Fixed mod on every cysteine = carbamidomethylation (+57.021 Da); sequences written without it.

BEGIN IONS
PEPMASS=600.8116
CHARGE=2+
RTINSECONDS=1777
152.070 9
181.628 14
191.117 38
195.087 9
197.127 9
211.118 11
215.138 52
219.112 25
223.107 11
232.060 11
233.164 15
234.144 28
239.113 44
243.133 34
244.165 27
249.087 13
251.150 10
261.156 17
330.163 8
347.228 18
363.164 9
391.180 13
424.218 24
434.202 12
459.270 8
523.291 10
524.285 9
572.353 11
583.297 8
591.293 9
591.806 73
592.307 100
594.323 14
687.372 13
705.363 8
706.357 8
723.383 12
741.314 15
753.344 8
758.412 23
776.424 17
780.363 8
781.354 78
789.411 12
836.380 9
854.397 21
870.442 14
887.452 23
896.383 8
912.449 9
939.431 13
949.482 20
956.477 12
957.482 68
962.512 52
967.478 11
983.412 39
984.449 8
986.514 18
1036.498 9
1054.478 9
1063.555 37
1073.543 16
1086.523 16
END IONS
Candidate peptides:
1. HTWGCVLLSK - 0.99
PTMs: only the fixed ones; Molecular formula: C54H85N15O14S; Precursor mass error: -2.9 ppm; Share of listed intensity explained: 34%; Bonds covered: 6 of 9; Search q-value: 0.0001; Protein: Protein CWH43 (CWH43, P25618); Residues: 753-762; Species: Saccharomyces cerevisiae; Neutral mass: 1199.609 Da; Order not shown by the fragments: G4-V6, S9-K10
Ion assignments: 211.118 [a2], 234.144 [y2], 239.113 [b2], 347.228 [y3], 591.806 [prec-H2O(2+)], 592.307 [prec-H2O(2+) M+1], 741.314 [b6], 776.424 [y7], 836.380 [b7-H2O], 854.397 [b7], 962.512 [y8], 967.478 [b8], 1036.498 [b9-H2O], 1063.555 [y9]

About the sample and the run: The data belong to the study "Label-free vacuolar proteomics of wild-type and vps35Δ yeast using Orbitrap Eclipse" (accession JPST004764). Material from Saccharomyces cerevisiae was analysed. The study asks which proteins, especially retromer cargoes, accumulate in the vacuole when the retromer subunit Vps35 is missing. Vacuoles were isolated from wild-type and vps35 deletion budding yeast grown to stationary phase and compared by label-free proteomics. Sample details: strain: BY4741; material: isolated vacuoles; genotype: vps35 deletion; time: stationary phase. Enzyme: trypsin. Data were collected with HCD fragmentation on Orbitrap Eclipse.